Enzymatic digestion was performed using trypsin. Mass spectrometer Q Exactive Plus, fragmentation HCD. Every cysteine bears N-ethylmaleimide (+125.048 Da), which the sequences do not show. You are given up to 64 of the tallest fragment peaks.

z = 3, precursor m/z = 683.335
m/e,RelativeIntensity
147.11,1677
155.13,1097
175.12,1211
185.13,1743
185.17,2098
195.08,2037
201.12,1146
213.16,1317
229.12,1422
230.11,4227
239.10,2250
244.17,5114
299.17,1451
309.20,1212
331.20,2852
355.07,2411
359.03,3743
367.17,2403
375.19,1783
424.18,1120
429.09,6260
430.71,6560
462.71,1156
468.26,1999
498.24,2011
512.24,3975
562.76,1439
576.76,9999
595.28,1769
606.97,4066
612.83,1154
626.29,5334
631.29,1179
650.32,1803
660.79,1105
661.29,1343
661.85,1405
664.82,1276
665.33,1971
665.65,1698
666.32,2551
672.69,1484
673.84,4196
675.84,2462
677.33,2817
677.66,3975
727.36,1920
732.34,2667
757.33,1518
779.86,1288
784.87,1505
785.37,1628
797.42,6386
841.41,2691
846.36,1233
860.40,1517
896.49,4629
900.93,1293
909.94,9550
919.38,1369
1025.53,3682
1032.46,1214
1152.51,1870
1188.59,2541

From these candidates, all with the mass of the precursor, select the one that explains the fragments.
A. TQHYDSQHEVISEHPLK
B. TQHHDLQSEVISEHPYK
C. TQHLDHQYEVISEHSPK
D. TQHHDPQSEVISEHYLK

Option C. Per candidate, the matched b and y ions number 6 for A, 9 for B, 22 for C and 5 for D.

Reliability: confident
Labelled peaks: 576.76: b9++, 909.94: y15++, 430.71: b7++, 797.42: y7, 626.29: b10++, 244.17: y2, 896.49: y8, 230.11: b2, 606.97: y15+++, 512.24: b8++, 677.66: p-NH3+++, 1025.53: y9, 331.20: y3, 677.33: p-H2O+++, 841.41: y14++, 732.34: b6, 666.32: y6-H2O, 1188.59: y10, 367.17: b3, 185.17: int. VI-CO, 468.26: y4, 727.36: y12++, 1152.51: b9, 650.32: y11-NH3++, 595.28: b5, 147.11: y1, 785.37: y13++ iso1, 860.40: b7, 784.87: y13++, 229.12: int. LD, 213.16: int. VI, 900.93: y15-H2O++, 201.12: int. IS